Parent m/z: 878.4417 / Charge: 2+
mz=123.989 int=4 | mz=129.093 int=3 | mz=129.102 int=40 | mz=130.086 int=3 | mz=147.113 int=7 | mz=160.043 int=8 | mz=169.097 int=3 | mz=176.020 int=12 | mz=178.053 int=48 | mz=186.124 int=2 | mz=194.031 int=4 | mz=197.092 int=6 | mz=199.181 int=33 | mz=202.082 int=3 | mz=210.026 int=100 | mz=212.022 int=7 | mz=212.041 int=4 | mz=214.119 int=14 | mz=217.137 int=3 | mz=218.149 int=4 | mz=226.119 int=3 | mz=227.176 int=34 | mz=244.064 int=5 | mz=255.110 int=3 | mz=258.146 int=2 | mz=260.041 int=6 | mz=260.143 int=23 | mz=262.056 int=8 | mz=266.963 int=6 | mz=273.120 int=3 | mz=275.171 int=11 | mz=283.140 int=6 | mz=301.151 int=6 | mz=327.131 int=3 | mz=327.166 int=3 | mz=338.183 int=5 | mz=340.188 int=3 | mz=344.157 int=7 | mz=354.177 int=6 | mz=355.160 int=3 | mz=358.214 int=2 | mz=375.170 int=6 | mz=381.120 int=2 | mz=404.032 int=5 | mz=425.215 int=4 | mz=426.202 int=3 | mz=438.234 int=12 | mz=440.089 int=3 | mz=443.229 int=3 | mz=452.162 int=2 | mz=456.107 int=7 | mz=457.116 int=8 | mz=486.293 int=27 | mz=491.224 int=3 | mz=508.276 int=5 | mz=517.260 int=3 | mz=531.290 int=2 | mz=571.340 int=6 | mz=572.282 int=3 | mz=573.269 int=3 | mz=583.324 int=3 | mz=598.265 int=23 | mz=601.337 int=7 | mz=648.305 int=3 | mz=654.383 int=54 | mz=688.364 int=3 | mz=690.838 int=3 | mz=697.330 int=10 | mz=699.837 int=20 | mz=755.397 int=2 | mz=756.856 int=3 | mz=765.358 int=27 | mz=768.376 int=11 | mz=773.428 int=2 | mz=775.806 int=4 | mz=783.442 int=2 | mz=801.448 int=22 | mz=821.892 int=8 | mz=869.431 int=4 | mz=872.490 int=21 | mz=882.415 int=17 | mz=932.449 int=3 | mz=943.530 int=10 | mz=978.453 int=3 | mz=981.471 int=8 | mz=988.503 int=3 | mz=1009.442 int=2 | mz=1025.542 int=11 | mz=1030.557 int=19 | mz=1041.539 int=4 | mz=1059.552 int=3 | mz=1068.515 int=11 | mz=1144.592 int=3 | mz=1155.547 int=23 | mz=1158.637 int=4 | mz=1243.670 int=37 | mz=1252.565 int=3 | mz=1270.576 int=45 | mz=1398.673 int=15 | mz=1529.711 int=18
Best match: IIMKDSSVNAVC(cam)YGAK (prob. 99%)
Modifications: carbamidomethylation on C12; Monoisotopic mass: 1754.8695 Da; Mass error: -0.4 ppm; Intensity explained: 42%; Cleavages seen: 15 of 15; Order not shown by the fragments: none
Identified fragments:
129.102 y1-H2O
130.086 y1-NH3
147.113 y1
199.181 a2
218.149 y2
227.176 b2
258.146 y3-NH3
275.171 y3
283.140 int. SVN-H2O
301.151 int. SVN
358.214 b3
375.170 int. MKD
381.120 int. C(cam)YG
438.234 y4
452.162 int. C(cam)YGA
583.324 b5-H2O
598.265 y5
601.337 b5
688.364 b6
690.838 y13-H2O^2
697.330 y6
699.837 y13^2
765.358 y14^2
768.376 y7
821.892 y15^2
869.431 prec-H2O^2
882.415 y8
981.471 y9
988.503 b9
1041.539 b10-H2O
1059.552 b10
1068.515 y10
1155.547 y11
1252.565 y12-H2O
1270.576 y12
1398.673 y13
1529.711 y14

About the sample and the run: Sample source (organism): Drosophila melanogaster. Conditions of this sample: material: whole adult flies; extract: anti-GFP immunoprecipitate. The peptides come from proteins digested with trypsin. Analysis was carried out on Q Exactive.